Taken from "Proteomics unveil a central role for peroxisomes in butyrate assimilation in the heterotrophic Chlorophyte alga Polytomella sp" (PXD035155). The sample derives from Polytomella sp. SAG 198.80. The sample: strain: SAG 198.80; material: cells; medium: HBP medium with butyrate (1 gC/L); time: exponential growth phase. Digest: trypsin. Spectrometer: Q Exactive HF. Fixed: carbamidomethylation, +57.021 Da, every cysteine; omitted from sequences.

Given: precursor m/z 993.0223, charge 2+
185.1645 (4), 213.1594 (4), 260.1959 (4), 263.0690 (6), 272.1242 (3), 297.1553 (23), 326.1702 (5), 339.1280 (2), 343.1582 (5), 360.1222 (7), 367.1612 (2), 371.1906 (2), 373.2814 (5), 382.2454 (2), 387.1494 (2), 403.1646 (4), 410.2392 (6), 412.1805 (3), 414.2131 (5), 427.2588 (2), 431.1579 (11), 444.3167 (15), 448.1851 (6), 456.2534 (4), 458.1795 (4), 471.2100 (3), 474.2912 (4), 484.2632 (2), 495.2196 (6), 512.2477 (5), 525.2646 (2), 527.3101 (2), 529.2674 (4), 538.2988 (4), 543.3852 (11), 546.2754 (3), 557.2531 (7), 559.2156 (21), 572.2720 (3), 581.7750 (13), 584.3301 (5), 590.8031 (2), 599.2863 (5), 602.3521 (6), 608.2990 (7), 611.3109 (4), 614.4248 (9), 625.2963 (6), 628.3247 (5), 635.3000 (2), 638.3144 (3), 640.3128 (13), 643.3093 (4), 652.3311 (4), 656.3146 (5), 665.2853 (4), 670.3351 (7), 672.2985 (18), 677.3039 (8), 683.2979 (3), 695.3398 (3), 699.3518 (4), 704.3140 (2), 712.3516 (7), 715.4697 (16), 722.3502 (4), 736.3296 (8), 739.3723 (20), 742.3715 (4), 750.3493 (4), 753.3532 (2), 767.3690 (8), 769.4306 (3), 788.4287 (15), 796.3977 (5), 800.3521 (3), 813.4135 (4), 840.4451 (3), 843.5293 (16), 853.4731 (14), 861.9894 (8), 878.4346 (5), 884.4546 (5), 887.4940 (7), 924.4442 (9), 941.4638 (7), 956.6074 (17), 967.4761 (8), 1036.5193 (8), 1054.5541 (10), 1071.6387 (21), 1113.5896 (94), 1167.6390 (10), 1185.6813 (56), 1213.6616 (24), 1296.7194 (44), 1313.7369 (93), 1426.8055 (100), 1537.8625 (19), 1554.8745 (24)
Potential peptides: {"M[+15.9949]DPAQIQNDIQTAVALLK": "high"}
Explained intensity: 47%
Cleavages seen: 15 of 17
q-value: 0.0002
Source protein: Dienelactone hydrolase domain-containing protein (PPAR00522_LOCUS7713, A0A7S0UT84)
Residues: 105-122
Observed mass: 1984.030 Da
Fragment matches: 260.1959 = y2 | 263.0690 = b2 | 297.1553 = int(PAQ) | 343.1582 = int(NDI) | 360.1222 = b3 | 367.1612 = b4-CH4SO | 373.2814 = y3 | 403.1646 = a4 | 410.2392 = int(PAQI) | 412.1805 = int(DPAQ) | 431.1579 = b4 | 444.3167 = y4 | 495.2196 = b5-CH4SO | 538.2988 = int(PAQIQ) | 543.3852 = y5 | 559.2156 = b5 | 608.2990 = b6-CH4SO | 614.4248 = y6 | 672.2985 = b6 | 715.4697 = y7 | 769.4306 = y14-NH3(2+) | 800.3521 = b7 | 843.5293 = y8 | 853.4731 = y16-NH3(2+) | 861.9894 = y16(2+) | 956.6074 = y9 | 1071.6387 = y10 | 1185.6813 = y11 | 1296.7194 = y12-NH3 | 1313.7369 = y12 | 1537.8625 = y14-NH3 | 1554.8745 = y14